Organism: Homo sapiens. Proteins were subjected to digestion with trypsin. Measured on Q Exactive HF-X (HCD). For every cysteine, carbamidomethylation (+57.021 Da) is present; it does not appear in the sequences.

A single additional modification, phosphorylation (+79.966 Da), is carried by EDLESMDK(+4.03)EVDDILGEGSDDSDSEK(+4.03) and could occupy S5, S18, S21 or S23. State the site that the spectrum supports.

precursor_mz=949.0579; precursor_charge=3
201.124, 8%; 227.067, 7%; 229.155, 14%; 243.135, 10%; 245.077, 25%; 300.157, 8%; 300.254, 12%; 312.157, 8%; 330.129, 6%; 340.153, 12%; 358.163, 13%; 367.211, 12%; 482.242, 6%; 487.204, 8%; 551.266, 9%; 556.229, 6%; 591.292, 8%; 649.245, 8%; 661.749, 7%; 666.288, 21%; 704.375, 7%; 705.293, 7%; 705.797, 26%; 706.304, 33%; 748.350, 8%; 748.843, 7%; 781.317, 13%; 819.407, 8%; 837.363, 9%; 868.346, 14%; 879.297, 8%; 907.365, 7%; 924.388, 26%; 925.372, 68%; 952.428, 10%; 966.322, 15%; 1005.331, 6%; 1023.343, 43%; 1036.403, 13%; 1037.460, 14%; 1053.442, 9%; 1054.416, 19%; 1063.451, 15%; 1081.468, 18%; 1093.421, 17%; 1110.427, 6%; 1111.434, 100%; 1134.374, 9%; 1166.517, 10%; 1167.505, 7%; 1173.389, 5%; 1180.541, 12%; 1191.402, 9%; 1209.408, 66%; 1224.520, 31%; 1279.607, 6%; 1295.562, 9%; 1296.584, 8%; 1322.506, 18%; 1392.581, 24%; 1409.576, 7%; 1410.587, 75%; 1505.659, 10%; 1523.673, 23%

S21, not S23, is consistent with y3 at 367.211 and y4 at 482.242. Localization to S21 is in line with y5 at 649.245 and y7 at 879.297; localization to S18 is not. Supporting ion data: y9 at 1023.343, y11 at 1209.408 and b12 at 1410.587. Fit: S21, not S5. It sits on S21: EDLESMDK(+4.03)EVDDILGEGSDDS(+79.97)DSEK(+4.03).

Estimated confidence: 98%
Matched peaks: y11-H3PO4 (1111.434), b12 (1410.587), y9-H3PO4 (925.372), y11 (1209.408), y9 (1023.343), b12++ 13C (706.304), y12-H3PO4 (1224.520), b12++ (705.797), b2 (245.077), b12-H2O (1392.581), b13 (1523.673), y6-H3PO4 (666.288), y10-H3PO4 (1054.416), y12 (1322.506), b9 (1081.468), b9-H2O (1063.451), y8 (966.322), y8-H3PO4 (868.346), b3 (358.163), y7-H3PO4 (781.317), y3 (367.211), b3-H2O (340.153), b10 (1180.541), b13-H2O (1505.659), internal LE (243.135), b8 (952.428), b11 (1295.562), y11-H2O (1191.402), y10-H2O (1134.374), y5-H3PO4 (551.266), internal LGE (300.157), b4 (487.204), y7 (879.297), y5 (649.245), b2-H2O (227.067), y12++ (661.749), internal VDD (330.129), b5-H2O (556.229), y4 (482.242), y9-H2O (1005.331)